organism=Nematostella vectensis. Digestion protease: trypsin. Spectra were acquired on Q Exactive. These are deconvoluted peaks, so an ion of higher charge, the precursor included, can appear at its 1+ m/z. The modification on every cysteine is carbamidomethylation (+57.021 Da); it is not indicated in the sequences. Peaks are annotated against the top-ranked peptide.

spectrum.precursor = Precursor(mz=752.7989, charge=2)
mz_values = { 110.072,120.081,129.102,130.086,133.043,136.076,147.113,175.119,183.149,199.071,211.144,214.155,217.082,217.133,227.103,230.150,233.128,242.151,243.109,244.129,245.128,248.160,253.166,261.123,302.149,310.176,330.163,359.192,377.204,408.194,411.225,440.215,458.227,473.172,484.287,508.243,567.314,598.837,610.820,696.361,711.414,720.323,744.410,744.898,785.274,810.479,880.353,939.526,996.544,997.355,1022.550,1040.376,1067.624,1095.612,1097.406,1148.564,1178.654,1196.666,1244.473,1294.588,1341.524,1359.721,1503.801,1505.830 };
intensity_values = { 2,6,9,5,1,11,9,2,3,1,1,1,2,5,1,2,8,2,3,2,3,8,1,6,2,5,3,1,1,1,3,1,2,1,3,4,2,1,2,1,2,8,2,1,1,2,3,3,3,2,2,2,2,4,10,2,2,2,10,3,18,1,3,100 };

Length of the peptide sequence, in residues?
A total of 12 residues.

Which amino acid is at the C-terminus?
Lysine (K)

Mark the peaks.
120.08 = F immonium | 129.10 = y1-H2O | 130.09 = y1-NH3 | 133.04 = C(cam) immonium | 136.08 = Y immonium | 147.11 = y1 | 230.15 = y2-H2O | 233.13 = a2 | 243.11 = b2-H2O | 248.16 = y2 | 261.12 = b2 | 302.15 = PFG internal | 359.19 = y3-H2O | 377.20 = y3 | 408.19 = b3 | 473.17 = PDME internal | 508.24 = y4 | 720.32 = y6 | 785.27 = b6 | 880.35 = y7 | 997.36 = b8 | 1040.38 = y8 | 1097.41 = y9 | 1244.47 = y10 | 1341.52 = y11

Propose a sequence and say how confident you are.
YPFGCCPDMETK 99%

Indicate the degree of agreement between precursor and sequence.
We calculate m/z 752.7989, so the error is 0.0 ppm.

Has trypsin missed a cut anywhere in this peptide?
No.

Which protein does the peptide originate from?
ShKT domain-containing protein (NEMVEDRAFT_v1g241766, A7RZH9), residues 88 to 99.